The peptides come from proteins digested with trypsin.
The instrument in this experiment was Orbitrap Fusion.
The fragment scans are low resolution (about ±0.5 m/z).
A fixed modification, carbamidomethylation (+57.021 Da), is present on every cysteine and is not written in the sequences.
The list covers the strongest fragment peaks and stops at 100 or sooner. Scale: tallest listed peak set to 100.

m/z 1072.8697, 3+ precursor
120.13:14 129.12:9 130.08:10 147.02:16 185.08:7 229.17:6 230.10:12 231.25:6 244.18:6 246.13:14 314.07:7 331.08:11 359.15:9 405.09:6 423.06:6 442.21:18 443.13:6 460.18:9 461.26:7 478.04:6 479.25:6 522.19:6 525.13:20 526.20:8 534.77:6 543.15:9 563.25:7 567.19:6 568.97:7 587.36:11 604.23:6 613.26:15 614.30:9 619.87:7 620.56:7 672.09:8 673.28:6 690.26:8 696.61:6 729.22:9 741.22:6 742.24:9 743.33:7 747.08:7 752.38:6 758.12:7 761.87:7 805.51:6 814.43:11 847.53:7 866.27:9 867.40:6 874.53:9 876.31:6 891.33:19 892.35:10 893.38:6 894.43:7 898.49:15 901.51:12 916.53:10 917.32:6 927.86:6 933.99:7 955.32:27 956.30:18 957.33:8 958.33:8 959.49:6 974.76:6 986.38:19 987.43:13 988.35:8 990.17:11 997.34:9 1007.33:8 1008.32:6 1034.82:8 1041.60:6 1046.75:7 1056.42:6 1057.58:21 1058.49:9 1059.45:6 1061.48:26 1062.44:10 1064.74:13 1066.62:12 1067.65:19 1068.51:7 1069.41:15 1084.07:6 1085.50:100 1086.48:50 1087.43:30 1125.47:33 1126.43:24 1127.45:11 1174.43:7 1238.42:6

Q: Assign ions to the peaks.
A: 147.02 -> y1 +K | 246.13 -> y2 +V | 359.15 -> y3 +I | 460.18 -> y4 +T | 604.23 -> y6 +GS | 898.49 -> y8 +M(ox)M(ox) | 955.32 -> y9 +G | 1125.47 -> y11 +GL | 563.25 -> y11(2+) | 986.38 -> b9 | 1085.50 -> b10 +V | 543.15 -> b10(2+) | 814.43 -> b15(2+) | 916.53 -> b17(2+) +FG | 990.17 -> b18(2+) +F | 442.21 -> y4-18 | 1057.58 -> y20-18(2+) or a10 | 120.13 -> immonium F | 443.13 -> y4-18+i | 956.30 -> y9+i | 987.43 -> b9+i | 1086.48 -> b10+i | 1126.43 -> y11+i

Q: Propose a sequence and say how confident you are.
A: SNTLADRDIVPSEQTFGFLGLGM(ox)M(ox)GSTIVK
Match probability: 0.99
Runners-up: -